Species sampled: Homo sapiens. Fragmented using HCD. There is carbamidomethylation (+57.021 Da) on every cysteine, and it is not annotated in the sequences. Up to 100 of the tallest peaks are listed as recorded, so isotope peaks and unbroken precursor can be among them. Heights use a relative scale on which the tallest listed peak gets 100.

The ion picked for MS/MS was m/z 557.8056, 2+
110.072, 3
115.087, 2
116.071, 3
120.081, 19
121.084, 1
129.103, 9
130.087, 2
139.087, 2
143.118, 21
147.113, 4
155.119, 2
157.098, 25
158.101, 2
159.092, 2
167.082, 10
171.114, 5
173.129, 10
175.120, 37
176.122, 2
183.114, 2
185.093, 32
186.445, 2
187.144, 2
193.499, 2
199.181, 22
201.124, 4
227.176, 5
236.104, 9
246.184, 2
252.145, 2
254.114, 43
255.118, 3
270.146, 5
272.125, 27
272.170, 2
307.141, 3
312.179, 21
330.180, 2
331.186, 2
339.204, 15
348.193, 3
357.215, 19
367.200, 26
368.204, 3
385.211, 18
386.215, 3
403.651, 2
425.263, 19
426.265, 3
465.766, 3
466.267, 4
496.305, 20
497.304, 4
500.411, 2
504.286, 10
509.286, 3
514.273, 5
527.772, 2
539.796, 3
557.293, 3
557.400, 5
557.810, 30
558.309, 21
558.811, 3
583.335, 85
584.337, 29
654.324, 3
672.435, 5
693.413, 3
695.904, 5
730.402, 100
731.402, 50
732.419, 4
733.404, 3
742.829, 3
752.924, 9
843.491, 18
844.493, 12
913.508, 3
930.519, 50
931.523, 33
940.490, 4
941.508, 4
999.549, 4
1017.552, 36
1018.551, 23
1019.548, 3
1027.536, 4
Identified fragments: 175.120 [y1+ +R], 312.179 [y2+ +H], 425.263 [y3+ +L], 496.305 [y4+ +A], 583.335 [y5+ +S], 730.402 [y6+ +F], 843.491 [y7+ +L], 930.519 [y8+ +S], 465.766 [y8++], 1017.552 [y9+ +S], 185.093 [b2+ +PS], 272.125 [b3+ +S], 385.211 [b4+ +L], 940.490 [b9+], 999.549 [y9-H2O+], 167.082 [b2-H2O+], 254.114 [b3-H2O+], 367.200 [b4-H2O+], 514.273 [b5-H2O+], 157.098 [a2+], 357.215 [a4+], 557.810 [prec++], 173.129 [int(SL-CO)], 183.114 [int(SL-H2O)], 201.124 [int(SL)], 330.180 [int(SLF-H2O)], 348.193 [int(SLF)], 110.072 [immonium H], 120.081 [immonium F], 121.084 [immonium F isotope], 158.101 [a2+ isotope], 176.122 [y1+ isotope], 255.118 [b3-H2O+ isotope], 368.204 [b4-H2O+ isotope], 386.215 [b4+ isotope], 426.265 [y3+ isotope], 497.304 [y4+ isotope], 558.309 [prec++ isotope], 558.811 [prec++ 2nd isotope], 584.337 [y5+ isotope], 731.402 [y6+ isotope], 844.493 [y7+ isotope], 931.523 [y8+ isotope], 1018.551 [y9+ isotope], 1019.548 [y9+ 2nd isotope]
Match: PSSLFSALHR (0.99)
Chemical formula: C50H79N15O14 | Theoretical neutral mass: 1113.5931 Da | Error: +3.2 ppm | Bond coverage: 9 of 9 | Observed mass: 1113.597 Da